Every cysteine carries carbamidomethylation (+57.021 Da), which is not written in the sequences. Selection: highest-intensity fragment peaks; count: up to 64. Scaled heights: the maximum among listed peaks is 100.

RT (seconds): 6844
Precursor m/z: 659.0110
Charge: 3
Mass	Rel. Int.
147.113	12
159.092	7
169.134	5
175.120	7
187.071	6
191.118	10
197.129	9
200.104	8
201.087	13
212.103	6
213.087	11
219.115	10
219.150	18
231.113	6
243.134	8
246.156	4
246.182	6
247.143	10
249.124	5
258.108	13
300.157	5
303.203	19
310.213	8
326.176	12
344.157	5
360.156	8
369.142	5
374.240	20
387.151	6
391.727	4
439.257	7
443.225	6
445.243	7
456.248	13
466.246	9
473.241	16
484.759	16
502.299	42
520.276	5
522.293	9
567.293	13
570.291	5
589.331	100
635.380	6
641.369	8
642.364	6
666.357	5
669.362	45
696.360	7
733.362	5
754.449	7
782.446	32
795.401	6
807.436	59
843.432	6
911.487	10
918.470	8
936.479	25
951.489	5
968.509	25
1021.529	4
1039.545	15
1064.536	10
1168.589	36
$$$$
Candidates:
  FPDLPVIEGAEFASGAAGVK (75%)
  PFDLPVIEGAEFASGAAGVK (20%)
The order of two neighbouring residues is in doubt.
Assignments under the best match:
* 147.113 = y1
* 169.134 = internal PV-CO
* 187.071 = internal EG
* 191.118 = internal FA-CO
* 197.129 = internal PV
* 200.104 = internal GAA
* 201.087 = internal AE
* 213.087 = internal PD
* 219.115 = internal FA
* 243.134 = internal IE
* 246.182 = y2
* 258.108 = internal EGA
* 300.157 = internal IEG
* 303.203 = y3
* 310.213 = internal LPV
* 360.156 = b3
* 374.240 = y4
* 387.151 = internal EGAE
* 439.257 = internal PVIE
* 445.243 = a4
* 473.241 = b4
* 502.299 = y6
* 522.293 = internal PDLPV
* 570.291 = b5
* 589.331 = y7
* 635.380 = internal PDLPVI
* 641.369 = a6
* 642.364 = y8-H2O
* 669.362 = b6
* 754.449 = a7
* 782.446 = b7
* 807.436 = y9
* 911.487 = b8
* 918.470 = y10-H2O
* 936.479 = y10
* 968.509 = b9
* 1021.529 = b10-H2O
* 1039.545 = b10
* 1064.536 = y12
* 1168.589 = b11

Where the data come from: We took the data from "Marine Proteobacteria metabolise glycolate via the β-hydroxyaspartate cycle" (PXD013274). Sample organism: Paracoccus denitrificans PD1222. Cleavage enzyme: trypsin. The instrument used was Q Exactive.